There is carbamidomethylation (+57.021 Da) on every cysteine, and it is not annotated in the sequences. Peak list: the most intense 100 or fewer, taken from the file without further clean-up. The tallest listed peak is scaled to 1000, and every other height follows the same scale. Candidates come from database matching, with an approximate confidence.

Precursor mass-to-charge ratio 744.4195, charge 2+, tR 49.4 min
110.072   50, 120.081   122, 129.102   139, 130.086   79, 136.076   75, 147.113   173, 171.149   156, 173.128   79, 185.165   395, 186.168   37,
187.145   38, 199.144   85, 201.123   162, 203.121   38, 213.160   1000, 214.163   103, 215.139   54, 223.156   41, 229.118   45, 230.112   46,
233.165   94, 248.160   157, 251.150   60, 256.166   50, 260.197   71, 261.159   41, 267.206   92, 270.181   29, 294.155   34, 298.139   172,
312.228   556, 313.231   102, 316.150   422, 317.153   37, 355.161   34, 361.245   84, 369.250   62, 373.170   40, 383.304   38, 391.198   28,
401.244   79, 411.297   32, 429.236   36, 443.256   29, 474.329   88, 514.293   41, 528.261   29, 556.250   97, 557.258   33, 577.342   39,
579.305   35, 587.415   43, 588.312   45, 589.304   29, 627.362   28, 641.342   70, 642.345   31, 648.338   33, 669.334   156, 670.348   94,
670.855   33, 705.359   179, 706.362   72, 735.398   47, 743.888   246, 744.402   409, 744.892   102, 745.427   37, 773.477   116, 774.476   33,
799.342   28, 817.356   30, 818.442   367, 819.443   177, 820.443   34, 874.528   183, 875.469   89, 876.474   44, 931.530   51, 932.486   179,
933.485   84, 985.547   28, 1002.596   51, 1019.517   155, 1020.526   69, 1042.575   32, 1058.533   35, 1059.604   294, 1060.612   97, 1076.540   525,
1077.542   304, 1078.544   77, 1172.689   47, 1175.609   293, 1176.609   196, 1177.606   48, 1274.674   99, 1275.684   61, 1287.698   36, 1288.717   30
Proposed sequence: LSDLGQTGEILITK (near certain, 99%)
Formula: C65H114N16O23
Matched intensity: 22%
Protein match: Heat shock protein 60 (PSYICH_LOCUS5793, A0A9P0CME0)
Position in protein: 339-352
Observed mass: 1486.824 Da
Residues whose order the peaks leave open: L1-S2, G5-Q6, G8-E9
Explained peaks:
y1-H2O 129.102
y1-NH3 130.086
y1 147.113
a2 173.128
b2 201.123
y2 248.160
b3-H2O 298.139
b3 316.150
b3 isotope 317.153
y3 361.245
internal-SDLG 373.170
b4 429.236
y4 474.329
y5 587.415
y7 773.477
y7 isotope 774.476
y8 874.528
y10-NH3 1042.575
y10 1059.604
y10 isotope 1060.612
y11 1172.689
Probable co-eluting peptide: VLVVGSGGIGCEVLK (2+, m/z 743.92): b2 213.160, y2 260.197, b3 312.228, b4 411.297, y5 648.338, y6 705.359, y7 818.442, y8 875.469, y9 932.486, y10 1019.517, y11 1076.540, y12 1175.609, y13 1274.674

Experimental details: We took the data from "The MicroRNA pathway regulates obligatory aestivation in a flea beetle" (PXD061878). The material is from Psylliodes chrysocephalus. The sample: material: whole body, adult females (pool of 4). Enzyme used for proteolysis: trypsin. The measurements used Q Exactive as the mass spectrometer and HCD for fragmentation.